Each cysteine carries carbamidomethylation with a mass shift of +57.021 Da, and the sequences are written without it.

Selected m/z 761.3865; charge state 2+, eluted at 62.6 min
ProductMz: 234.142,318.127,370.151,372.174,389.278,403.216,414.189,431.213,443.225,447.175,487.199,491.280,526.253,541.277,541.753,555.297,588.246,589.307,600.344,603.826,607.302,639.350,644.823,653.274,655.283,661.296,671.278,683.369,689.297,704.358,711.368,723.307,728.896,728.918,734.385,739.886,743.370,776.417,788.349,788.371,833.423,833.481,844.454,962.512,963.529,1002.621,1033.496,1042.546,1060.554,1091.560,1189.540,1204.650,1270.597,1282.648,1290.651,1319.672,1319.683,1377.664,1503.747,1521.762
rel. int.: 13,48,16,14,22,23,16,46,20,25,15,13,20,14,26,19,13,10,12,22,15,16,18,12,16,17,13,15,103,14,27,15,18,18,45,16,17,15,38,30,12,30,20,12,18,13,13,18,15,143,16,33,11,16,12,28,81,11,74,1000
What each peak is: 234.142: y2, 491.280: y5, 833.481: y8, 962.512: y9, 1091.560: y10, 1204.650: y11, 1319.672: y12, 318.127: b3, 431.213: b4, 689.297: b6, 788.371: b7, 1189.540: b11, 644.823: b12^2, 671.278: b6-18, 1270.597: b12-18, 403.216: a4, 1521.762: precursor, 372.174: internal IEE, 487.199: internal DIEE
Interpretation: TTDIEEVKDSAVSK
Posterior probability: 99%
Other candidates: none close
Modified residues: none; Calculated monoisotopic mass: 1520.7570 Da; Precursor mass error: +1.0 ppm; Cleavages seen: 9 of 13; Protein's organism: Flavobacterium johnsoniae; Neutral mass: 1520.758 Da; Termini: one end was not made by the enzyme; Order not shown by the fragments: K8-D9, S10-A11, S13-K14

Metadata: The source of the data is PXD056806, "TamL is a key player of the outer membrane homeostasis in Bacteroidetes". The biological source of the sample is Flavobacterium johnsoniae. The digest was prepared with trypsin. These spectra were measured on timsTOF Pro.